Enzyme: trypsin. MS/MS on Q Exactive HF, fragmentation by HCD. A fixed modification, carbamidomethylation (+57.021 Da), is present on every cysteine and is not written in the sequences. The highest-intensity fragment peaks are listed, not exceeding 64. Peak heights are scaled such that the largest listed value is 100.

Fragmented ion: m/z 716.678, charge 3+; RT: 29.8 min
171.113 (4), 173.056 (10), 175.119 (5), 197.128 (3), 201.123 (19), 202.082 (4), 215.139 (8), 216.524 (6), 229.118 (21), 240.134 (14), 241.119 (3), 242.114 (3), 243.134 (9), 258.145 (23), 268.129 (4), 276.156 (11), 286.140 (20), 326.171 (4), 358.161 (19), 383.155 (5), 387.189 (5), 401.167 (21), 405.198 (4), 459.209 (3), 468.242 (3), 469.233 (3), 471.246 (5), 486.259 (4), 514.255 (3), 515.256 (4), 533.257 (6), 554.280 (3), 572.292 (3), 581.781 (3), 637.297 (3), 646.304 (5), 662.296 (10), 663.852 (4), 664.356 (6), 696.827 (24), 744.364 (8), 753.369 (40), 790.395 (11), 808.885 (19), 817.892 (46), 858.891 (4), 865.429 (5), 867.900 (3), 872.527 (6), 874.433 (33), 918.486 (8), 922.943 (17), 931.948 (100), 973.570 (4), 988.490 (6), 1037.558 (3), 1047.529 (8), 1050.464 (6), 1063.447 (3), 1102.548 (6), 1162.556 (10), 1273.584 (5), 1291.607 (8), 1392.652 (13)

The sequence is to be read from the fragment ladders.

The precursor appears at m/z 716.678 with charge 3+; its neutral mass is 2147.012 Da.

y series from the C-terminal end, starting value H2O + H+ (19.018):
y2 276.156: +257.138 = a gap, perhaps E + K, or R + T
y3 405.198: +129.042 = E
y4 533.257: +128.059 = Q
y5 662.296: +129.039 = E
y6 790.395: +128.099 = K
y7 918.486: +128.091 = K
y8 1047.529: +129.043 = E
y9 1162.556: +115.027 = D
y10 1291.607: +129.051 = E
y11 1392.652: +101.045 = T
The whole peptide (MH+) lies 755.37 above the last y ion, matching an open gap

b fragments, read from the N-terminus, starting with one proton (1.007):
b2 173.056: +172.049 = a gap, perhaps D + G
b3 286.140: +113.084 = L/I
b4 401.167: +115.027 = D
b5 514.255: +113.088 = L/I

Joining the ladders at b 514.255 and y 1392.652: 242.12 = a gap, perhaps E + L/I, or K + N, or N + Q

Partial sequence: <172.049>LDL<242.12>TEDEKKEQE<257.138>. L stands for leucine or isoleucine, which have the same mass.

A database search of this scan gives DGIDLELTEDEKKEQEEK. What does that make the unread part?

The gap of 172.049 is DG, calculated 172.048.
The gap of 242.12 is EL, calculated 242.127.
The gap of 257.138 is EK, calculated 257.138.
Calculated mass 2147.012 Da; observed 2147.012 Da.

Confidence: high
Fragment assignments: y2 (276.156) | y3 (405.198) | y4 (533.257) | y5 (662.296) | y6 (790.395) | y7 (918.486) | y8 (1047.529) | y9 (1162.556) | y9++ (581.781) | y10 (1291.607) | y10++ (646.304) | y11 (1392.652) | y11++ (696.827) | y12++ (753.369) | y13++ (817.892) | y14++ (874.433) | y15++ (931.948) | y16++ (988.490) | b2 (173.056) | b3 (286.140) | b4 (401.167) | b5 (514.255) | y3-H2O (387.189) | y10-H2O (1273.584) | y10-H2O++ (637.297) | y12-H2O++ (744.364) | y13-H2O++ (808.885) | y14-H2O++ (865.429) | y15-H2O++ (922.943) | b3-H2O (268.129) | b4-H2O (383.155) | a3 (258.145) | a5 (486.259) | int(GI) (171.113) | int(LT-H2O) (197.128) | int(ID-CO) (201.123) | int(LT) (215.139) | int(ID) (229.118) | int(LE) (243.134) | int(DLE) (358.161) | int(LTED) (459.209) | int(IDLE) (471.246)